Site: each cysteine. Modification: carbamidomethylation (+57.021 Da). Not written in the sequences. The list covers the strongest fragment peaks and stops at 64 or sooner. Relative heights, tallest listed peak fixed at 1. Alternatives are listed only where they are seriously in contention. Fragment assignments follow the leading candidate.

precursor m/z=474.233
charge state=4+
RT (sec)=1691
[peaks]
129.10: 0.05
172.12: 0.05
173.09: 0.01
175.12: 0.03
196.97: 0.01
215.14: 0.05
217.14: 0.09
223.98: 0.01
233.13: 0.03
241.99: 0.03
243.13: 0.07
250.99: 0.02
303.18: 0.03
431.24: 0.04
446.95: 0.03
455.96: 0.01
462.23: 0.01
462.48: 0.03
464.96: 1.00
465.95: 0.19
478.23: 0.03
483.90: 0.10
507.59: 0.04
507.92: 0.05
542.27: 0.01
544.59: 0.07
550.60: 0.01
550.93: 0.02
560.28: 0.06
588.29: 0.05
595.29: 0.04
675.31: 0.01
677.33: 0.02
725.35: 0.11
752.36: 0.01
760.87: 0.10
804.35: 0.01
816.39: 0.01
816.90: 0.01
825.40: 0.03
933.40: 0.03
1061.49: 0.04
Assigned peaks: y11++ 725.35, y12++ 760.87, y11+++ 483.90, a2 217.14, y4 560.28, y14+++ 588.29, y12+++ iso1 507.92, y3 431.24, y12+++ 507.59, y9++ 595.29, y8 1061.49, y7 933.40, y2 303.18, y1 175.12, y13++ 825.40, y13+++ iso1 550.93, y5 675.31, y12-NH3++ 752.36, y6 804.35, y13+++ 550.60, b5 542.27, b7-NH3 816.39
Top hit: MLEAPYKKEEDEQQR
Est. probability: 99%
Modified residues: none; Calculated monoisotopic mass: 1892.8938 Da; Explained intensity: 34%; Backbone bonds with an ion: 14 of 14; Order not shown by the fragments: none

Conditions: Organism: Homo sapiens. MS2 fragmentation method: HCD.